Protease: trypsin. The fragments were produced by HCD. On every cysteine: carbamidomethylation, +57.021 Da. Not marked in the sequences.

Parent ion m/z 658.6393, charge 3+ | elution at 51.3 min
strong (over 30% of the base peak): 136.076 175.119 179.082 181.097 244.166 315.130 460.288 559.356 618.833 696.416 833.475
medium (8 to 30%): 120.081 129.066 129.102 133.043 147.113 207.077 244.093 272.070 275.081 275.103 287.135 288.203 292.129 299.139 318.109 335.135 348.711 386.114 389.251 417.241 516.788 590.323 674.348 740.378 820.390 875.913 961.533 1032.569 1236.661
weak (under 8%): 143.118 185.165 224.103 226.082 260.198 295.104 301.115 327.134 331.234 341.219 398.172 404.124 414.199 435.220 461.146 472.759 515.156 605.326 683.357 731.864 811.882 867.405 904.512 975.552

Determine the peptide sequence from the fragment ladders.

The uncharged mass of the precursor at m/z 658.6393 (3+) is 1972.896 Da.

y ions in order from the C-terminus, measured from water plus a proton (19.018):
y1 175.119: +156.101 = R
y2 288.203: +113.084 = L/I
y3 389.251: +101.048 = T
y4 460.288: +71.037 = A
y5 559.356: +99.068 = V
y6 696.416: +137.060 = H
y7 833.475: +137.059 = H
y8 961.533: +128.058 = Q
y9 1032.569: +71.036 = A
y11 1236.661: +204.092 = a gap that could be F + G
Subtract the last y ion from the whole peptide (MH+): 737.24 = residues left unassigned

b series (read from the N-terminus; start 1.007, a proton):
b1 207.077: +206.070 = Y with the terminal +43.01
b2 335.135: +128.058 = Q

Across the two ladders, b 335.135 to the complement of y 1236.661: 403.11 = residues left unassigned

Reading, N- to C-terminus: [Carbamyl]-YQ[403.11][204.092]AQHHVATLR (unresolved stretches are given as masses). L = Leu or Ile.

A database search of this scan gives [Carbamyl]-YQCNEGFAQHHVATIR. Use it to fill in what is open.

403.11: C[Carbamidomethyl]NE, 403.116 by calculation
204.092: GF, 204.090 by calculation
Whole peptide: calculated 1972.896 Da, measured 1972.896.

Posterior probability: 99%
Assignments: imm(F) 120.081, imm(C(cam)) 133.043, imm(Y) 136.076, y1 175.119, a1 179.082, b1 207.077, internal NE-H2O 226.082, internal NE 244.093, internal CN 275.081, y2 288.203, internal NEG 301.115, b2-NH3 318.109, b2 335.135, y6++ 348.711, internal CNE-H2O 386.114, y3 389.251, internal CNE 404.124, y7++ 417.241, y4 460.288, internal CNEG 461.146, y8-NH3++ 472.759, y9++ 516.788, y5 559.356, y10++ 590.323, y11++ 618.833, y12-H2O++ 674.348, y12++ 683.357, y6 696.416, y13-NH3++ 731.864, y13++ 740.378, y14-NH3++ 811.882, y14++ 820.390, y7 833.475, y15-NH3++ 875.913, y8 961.533, y9 1032.569, y11 1236.661